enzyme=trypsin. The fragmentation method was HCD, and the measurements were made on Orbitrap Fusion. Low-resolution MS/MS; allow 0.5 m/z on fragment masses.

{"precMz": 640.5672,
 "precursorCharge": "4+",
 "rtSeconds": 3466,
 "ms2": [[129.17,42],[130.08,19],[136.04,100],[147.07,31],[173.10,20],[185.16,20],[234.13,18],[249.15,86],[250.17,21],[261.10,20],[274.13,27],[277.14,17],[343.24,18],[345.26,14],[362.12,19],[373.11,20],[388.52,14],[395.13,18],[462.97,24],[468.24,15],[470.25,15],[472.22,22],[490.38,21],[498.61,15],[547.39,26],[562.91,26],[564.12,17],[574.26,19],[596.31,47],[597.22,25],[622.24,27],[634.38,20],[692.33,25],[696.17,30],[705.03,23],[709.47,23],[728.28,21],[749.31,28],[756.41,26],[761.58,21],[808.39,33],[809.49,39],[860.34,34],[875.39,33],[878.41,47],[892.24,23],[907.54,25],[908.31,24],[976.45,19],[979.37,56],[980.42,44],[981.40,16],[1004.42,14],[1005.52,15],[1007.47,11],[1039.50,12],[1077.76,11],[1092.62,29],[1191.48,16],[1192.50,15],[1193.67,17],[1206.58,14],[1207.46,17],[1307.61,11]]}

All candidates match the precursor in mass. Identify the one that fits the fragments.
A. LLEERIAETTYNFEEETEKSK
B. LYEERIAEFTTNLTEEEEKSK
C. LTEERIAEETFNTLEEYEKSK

Final answer: B, LYEERIAEFTTNLTEEEEKSK.

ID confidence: secure
Annotation: 136.04 is immonium Y; 147.07 is y1; 234.13 is y2; 249.15 is a2; 277.14 is b2; 362.12 is y3; 470.25 is y12^3; 490.38 is y8^2; 705.03 is y12^2; 749.31 is y6; 860.34 is y7-18; 875.39 is b7; 878.41 is y7; 976.45 is a8; 979.37 is y8; 980.42 is y8 isotope; 1004.42 is b8; 1077.76 is y18^2; 1092.62 is y9; 1206.58 is y10; 1307.61 is y11